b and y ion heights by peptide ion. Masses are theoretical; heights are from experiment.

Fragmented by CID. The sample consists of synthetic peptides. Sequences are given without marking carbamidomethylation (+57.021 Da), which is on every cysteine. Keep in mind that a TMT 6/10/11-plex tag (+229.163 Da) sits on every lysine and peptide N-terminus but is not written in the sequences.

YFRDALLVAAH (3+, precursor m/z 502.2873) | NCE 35
156.077 8 y1
227.114 2 y2
298.151 1 y3
348.705 1 b3 2+
397.219 1 y4
406.219 3 b4 2+
540.302 1 b2
554.821 8 b7 2+
604.355 18 b8 2+
639.874 55 b9 2+
675.393 100 b10 2+

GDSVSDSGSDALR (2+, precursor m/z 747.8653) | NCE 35
287.192 2 b1
288.203 2 y2
309.664 2 y6 2+
359.240 30 y3
402.219 23 b2
410.693 2 y8 2+
454.209 1 y9 2+
474.267 4 y4
489.251 9 b3
503.744 2 y10 2+
547.260 2 y11 2+
561.299 6 y5
588.319 12 b4
618.321 7 y6
675.351 8 b5
705.353 100 y7
790.378 72 b6
820.380 4 y8
877.410 6 b7
907.412 8 y9
934.432 5 b8
1006.480 6 y10
1021.464 2 b9
1093.512 23 y11
1136.490 43 b10
1207.528 9 b11
1208.539 7 y12
1320.612 12 b12

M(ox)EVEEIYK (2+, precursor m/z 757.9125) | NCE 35
376.276 55 y1
377.206 23 b1
391.237 2 y4 2+
506.248 28 b2
539.339 100 y2
569.813 1 y7 2+
605.317 26 b3
652.423 88 y3
734.359 43 b4
781.466 77 y4
863.402 57 b5
910.508 84 y5
976.486 57 b6
1009.577 48 y6
1138.619 45 y7
1139.549 29 b7

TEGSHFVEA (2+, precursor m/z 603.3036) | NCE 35
219.098 2 y2
318.166 1 y3
371.190 21 b5 2+
444.724 70 b6 2+
460.260 2 b2
465.234 2 y4
494.258 69 b7 2+
517.282 1 b3
558.780 100 b8 2+
741.373 13 b5
888.441 8 b6
987.510 3 b7

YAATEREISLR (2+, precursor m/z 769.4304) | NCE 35
375.235 7 y3
393.234 53 b1
461.253 13 b6 2+
464.271 53 b2
488.319 100 y4
525.775 20 b7 2+
535.308 47 b3
537.799 7 y9 2+
573.317 7 y10 2+
582.317 20 b8 2+
617.362 80 y5
625.833 20 b9 2+
636.355 47 b4
682.375 67 b10 2+
773.463 33 y6
921.499 27 b6
1003.553 7 y8
1050.542 80 b7
1074.590 13 y9
1145.627 13 y10
1163.626 13 b8
1250.658 13 b9
1363.742 80 b10